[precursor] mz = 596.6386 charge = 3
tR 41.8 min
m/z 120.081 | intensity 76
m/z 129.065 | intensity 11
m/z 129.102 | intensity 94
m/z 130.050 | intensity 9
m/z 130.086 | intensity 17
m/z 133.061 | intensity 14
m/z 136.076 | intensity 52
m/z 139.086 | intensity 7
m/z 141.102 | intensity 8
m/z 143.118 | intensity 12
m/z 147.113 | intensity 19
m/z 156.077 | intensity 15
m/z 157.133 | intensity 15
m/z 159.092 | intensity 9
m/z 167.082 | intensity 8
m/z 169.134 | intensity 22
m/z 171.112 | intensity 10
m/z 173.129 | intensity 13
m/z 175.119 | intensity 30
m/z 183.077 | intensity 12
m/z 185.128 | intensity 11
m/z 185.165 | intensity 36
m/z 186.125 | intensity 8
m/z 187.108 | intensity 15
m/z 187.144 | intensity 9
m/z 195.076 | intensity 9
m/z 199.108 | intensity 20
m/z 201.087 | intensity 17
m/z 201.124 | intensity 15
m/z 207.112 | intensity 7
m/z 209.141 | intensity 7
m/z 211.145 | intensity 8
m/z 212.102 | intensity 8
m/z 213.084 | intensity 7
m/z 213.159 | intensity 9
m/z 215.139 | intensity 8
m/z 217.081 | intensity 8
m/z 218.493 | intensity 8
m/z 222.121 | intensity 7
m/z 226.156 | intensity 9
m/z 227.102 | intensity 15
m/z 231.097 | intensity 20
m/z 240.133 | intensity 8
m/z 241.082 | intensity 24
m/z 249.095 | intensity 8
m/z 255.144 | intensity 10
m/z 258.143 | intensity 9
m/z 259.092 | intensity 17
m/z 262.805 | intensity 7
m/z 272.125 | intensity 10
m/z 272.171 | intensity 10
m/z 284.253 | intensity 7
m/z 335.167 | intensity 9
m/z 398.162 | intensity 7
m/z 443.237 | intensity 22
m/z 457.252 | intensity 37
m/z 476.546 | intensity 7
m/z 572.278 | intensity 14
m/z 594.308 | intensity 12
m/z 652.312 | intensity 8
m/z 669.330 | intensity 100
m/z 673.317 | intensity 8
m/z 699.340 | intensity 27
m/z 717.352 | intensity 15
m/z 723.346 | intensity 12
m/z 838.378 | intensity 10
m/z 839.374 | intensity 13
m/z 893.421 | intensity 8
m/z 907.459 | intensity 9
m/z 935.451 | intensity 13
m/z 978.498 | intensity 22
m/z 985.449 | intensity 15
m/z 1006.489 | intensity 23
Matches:
  RTSSPTSFAAIPEGNPR (99%)
Modified residues: none | Matched intensity: 33% | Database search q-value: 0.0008 | Peptide ends: one end was not made by the enzyme
Fragment ions: F immonium at 120.081, y1 at 175.119, y4^2 at 222.121, y2-NH3 at 255.144, internal-SSP at 272.125, y2 at 272.171, y6^2 at 335.167, y4 at 443.237, y5 at 572.278, y6-NH3 at 652.312, y6 at 669.330, b7-H2O at 699.340, b7 at 717.352, y9-NH3 at 907.459, b9 at 935.451, a10 at 978.498, b10 at 1006.489

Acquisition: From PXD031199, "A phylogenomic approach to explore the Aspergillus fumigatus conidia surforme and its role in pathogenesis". Sample details: material: conidial surface peptides (trypsin shaving); medium: potato dextrose agar. Proteolysis was carried out with trypsin. MS instrument: Q Exactive HF.